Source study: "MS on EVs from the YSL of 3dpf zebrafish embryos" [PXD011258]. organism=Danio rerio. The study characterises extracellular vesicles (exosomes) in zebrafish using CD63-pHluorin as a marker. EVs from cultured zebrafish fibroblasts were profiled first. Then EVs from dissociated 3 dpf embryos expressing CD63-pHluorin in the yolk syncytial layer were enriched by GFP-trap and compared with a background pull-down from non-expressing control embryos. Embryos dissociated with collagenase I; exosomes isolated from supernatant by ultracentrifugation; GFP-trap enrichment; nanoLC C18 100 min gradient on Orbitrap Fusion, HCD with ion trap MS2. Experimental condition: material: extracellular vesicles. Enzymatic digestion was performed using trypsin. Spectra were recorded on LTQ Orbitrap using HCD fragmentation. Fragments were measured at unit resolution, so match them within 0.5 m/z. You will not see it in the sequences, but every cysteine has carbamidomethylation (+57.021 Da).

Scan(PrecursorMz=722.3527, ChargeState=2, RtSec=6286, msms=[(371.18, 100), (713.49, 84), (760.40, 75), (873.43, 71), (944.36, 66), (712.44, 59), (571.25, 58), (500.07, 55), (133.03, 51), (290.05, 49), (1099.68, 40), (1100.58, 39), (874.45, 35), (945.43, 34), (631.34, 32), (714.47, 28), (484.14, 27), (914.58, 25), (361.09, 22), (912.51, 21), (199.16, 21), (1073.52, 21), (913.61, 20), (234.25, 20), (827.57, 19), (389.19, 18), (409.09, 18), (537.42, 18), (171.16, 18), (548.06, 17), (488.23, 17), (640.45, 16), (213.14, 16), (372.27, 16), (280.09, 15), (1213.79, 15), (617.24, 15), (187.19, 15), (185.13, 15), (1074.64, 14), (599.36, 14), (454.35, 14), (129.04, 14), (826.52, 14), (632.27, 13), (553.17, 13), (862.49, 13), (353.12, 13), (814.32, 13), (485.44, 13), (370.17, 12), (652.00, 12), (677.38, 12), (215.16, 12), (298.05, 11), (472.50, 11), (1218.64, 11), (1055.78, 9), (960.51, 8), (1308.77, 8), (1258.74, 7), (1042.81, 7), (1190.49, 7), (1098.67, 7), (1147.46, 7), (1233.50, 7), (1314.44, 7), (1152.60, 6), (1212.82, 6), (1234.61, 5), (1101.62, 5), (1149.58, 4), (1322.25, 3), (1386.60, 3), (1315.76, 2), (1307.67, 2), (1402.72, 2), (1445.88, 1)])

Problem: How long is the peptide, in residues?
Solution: 12 residues in total.

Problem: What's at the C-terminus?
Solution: K = lysine.

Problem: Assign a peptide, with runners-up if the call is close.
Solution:
1) (-17.03)-QVCEALEFLHSK - high, 99%

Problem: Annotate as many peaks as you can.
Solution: 234.25 (y2); 371.18 (y3); 484.14 (y4); 631.34 (y5); 760.40 (y6); 873.43 (y7); 944.36 (y8); 537.42 (y9++); 1233.50 (y10); 617.24 (y10++); 500.07 (b4); 571.25 (b5); 960.51 (b8); 129.04 (y1-H2O); 1315.76 (y11-NH3); 353.12 (b3-H2O); 553.17 (b5-H2O); 1073.52 (y9 or b9); 713.49 (prec-H2O++); 372.27 (y3 13C); 632.27 (y5 13C); 874.45 (y7 13C); 945.43 (y8 13C); 1234.61 (y10 13C)

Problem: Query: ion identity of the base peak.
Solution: Ion: y3. m/z: 371.18. Corresponds to the last 3 residues (HSK), charge 1+.

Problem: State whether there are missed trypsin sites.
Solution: No.